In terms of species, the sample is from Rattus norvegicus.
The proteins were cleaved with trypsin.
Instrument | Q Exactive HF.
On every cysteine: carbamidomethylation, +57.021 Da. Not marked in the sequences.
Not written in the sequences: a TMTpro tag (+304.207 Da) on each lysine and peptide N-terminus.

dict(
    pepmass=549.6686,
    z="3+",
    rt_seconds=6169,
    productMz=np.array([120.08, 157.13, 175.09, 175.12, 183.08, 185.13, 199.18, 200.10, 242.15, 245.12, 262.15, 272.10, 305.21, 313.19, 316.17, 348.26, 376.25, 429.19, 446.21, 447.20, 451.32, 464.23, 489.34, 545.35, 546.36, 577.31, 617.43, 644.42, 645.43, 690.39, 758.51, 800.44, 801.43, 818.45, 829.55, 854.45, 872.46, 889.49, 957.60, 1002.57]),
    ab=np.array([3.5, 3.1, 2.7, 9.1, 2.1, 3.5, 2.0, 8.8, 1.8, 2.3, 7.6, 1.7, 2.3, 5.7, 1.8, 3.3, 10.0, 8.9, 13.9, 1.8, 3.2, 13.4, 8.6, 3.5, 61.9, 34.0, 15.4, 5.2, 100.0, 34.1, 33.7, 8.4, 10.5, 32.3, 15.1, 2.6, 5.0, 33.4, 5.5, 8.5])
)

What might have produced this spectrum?
ALGVLAQLIW[Oxidation]SR
Confidence in the match: 90%

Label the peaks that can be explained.
ion	m/z
b4	645.43
b3	546.36
y5	690.39
y4	577.31
b5	758.51
y7	889.49
y6	818.45
a4	617.43
b6	829.55
y3-H2O	446.21
y3	464.23
y6-NH3	801.43
b1	376.25
y1	175.12
int. AQ	200.10
b2	489.34
y8	1002.57
y6-H2O	800.44
y2	262.15
int. LAQ	313.19
b7	957.60
y7-NH3	872.46
int. LA	185.13
a1	348.26
int. LA-CO	157.13
y2-NH3	245.12
intact tag	305.21
int. IW[Oxidation]	316.17
int. QL	242.15
y3-NH3	447.20

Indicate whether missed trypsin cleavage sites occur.
It has none.

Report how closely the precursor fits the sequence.
By calculation the m/z is 549.6686, which means an error of 0.0 ppm.

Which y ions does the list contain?
y1, y2, y3, y4, y5, y6, y7 and y8.

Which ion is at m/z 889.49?
At m/z 889.49 the ion is y7, which denotes the last 7 residues (AQLIWSR), charge 1+.